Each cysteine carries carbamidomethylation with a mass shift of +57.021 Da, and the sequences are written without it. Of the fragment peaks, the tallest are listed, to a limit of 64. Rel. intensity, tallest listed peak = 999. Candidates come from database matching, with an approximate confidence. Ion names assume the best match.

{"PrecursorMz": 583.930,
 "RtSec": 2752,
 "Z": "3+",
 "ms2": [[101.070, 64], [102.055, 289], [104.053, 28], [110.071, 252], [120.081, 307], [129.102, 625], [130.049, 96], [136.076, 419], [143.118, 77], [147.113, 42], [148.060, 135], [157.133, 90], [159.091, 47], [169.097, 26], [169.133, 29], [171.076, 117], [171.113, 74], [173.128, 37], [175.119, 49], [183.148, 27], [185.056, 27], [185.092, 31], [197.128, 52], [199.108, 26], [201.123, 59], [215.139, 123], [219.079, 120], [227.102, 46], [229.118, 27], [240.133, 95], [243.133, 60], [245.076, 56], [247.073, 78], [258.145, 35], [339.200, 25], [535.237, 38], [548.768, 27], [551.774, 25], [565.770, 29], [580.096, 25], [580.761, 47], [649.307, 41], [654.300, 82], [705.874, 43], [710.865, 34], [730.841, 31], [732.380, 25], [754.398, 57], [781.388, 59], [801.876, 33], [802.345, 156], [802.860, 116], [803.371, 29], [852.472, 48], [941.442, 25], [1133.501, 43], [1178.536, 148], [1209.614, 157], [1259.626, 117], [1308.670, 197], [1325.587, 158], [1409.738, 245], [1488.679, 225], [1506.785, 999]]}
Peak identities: y1 +E (148.06), y8 (1133.50), b2 +DM (247.07), b6 (803.37), b9 +HHT (1178.54), b10 +F (1325.59), b11 +Y (1488.68), b12^2+ +N (801.88), y1-18 (130.05), y2-17 (245.08), b9-18^2+ (580.76), b10-18^2+ (654.30), a2 (219.08), Imm-E (102.06), Imm-M (104.05), Imm-H (110.07), Imm-F (120.08), Imm-Y (136.08), Imm-W (159.09)
Proposed sequence: DMEKIWHHTFYNE - confident
Elemental formula: C80H108N20O23S
Matched intensity: 37%
Bond coverage: 7 of 12
Order taken from the database: D1-M2, E3-I5, H7-T9

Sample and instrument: Sampled organism(s): Mus musculus. The peptides under study were measured in the absence of a protease digestion step. MS/MS acquired on Q Exactive.